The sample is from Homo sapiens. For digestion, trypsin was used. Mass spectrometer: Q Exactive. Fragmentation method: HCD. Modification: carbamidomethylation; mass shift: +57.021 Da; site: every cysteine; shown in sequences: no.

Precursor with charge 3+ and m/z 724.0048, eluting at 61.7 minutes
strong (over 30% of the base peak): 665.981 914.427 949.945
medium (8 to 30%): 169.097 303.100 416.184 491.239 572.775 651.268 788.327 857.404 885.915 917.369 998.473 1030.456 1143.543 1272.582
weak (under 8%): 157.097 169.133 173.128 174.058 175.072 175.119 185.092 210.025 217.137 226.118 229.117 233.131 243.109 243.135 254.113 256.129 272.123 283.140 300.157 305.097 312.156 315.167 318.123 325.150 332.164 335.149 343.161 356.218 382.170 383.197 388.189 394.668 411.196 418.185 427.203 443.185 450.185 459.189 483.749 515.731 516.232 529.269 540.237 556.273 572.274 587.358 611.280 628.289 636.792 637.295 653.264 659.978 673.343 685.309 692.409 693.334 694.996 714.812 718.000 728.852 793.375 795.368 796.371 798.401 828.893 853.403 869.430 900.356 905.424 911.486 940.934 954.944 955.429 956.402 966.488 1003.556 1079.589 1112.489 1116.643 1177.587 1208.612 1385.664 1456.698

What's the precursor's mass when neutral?
Mass (neutral) 2168.993 Da, computed as (m/z − 1.00728) × 3.

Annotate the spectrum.
* 665.981 = y19+++
* 914.427 = y17++
* 949.945 = y18++
* 917.369 = y7
* 169.097 = int. PA
* 788.327 = y6
* 998.473 = y19++
* 651.268 = y5
* 1030.456 = y8
* 885.915 = y16++
* 1143.543 = y9
* 491.239 = y4
* 1272.582 = y10
* 857.404 = y15++
* 572.775 = y9++ isotope
* 793.375 = y13++
* 394.668 = y6++
* 572.274 = y9++
* 175.072 = b2
* 254.113 = b3-H2O
* 226.118 = int. PAG
* 728.852 = y12++
* 175.119 = y1
* 335.149 = y2
* 693.334 = y11++
* 1385.664 = y11
* 718.000 = p-H2O+++
* 828.893 = y14++
* 272.123 = b3
* 636.792 = y10++
* 515.731 = y8++
* 343.161 = b4
* 1456.698 = y12
* 694.996 = y20+++
* 411.196 = int. PAGGGA
* 459.189 = y7++
* 905.424 = y17-H2O++
* 283.140 = int. PAGG
* 243.135 = int. LE
* 315.167 = a4
* 256.129 = int. SPA
* 325.150 = b4-H2O
* 185.092 = int. SP
* 243.109 = int. AGGG
* 318.123 = y2-NH3
* 382.170 = b5-H2O
* 157.097 = int. GV
* 940.934 = y18-H2O++
* 356.218 = int. LEL
* 450.185 = y7-H2O++

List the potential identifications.
SSPAGGGAEALELLEHCGVCR - 0.99